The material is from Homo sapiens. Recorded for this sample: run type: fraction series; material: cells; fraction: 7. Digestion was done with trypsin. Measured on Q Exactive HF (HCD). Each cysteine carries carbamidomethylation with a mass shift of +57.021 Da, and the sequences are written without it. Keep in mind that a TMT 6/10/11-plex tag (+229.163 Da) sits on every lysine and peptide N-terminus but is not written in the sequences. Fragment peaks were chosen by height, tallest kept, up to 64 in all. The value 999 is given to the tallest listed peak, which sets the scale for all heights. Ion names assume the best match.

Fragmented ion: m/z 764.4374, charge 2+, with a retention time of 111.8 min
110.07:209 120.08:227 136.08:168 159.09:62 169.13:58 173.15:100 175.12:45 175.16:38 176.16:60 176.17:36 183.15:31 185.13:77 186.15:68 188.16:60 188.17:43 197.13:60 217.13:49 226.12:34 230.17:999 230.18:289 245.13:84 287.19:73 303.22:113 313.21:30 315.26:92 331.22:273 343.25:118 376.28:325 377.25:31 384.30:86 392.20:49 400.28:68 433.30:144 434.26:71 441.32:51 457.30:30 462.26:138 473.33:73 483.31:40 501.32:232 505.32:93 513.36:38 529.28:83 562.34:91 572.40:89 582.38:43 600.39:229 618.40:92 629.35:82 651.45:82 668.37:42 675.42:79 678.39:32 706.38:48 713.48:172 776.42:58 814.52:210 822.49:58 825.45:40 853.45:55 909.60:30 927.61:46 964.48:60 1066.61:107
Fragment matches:
y1 376.28
y2 433.30
y3 562.34
y4 675.42
y5 822.49
y7 1066.61
b1 331.22
b2 462.26
b4 706.38
b5 853.45
a1 303.22
a2 434.26
a4 678.39
a5 825.45
int(PFF) 392.20
F immonium 120.08
tag ion 230.17
Sequence: TMPFFLEGK [0.99]
Modifications: only the fixed ones; Molecular formula: C67[13C]8H116N12[15N]2O17S; Monoisotopic mass: 1526.8573 Da; Precursor mass error: +1.9 ppm; Intensity explained: 42%; Bonds covered: 7 of 8; Protein: Tudor domain-containing protein 7 (TDRD7, Q8NHU6); Position in protein: 110-118; Observed mass: 1526.860 Da; Residues whose order the peaks leave open: P3-F4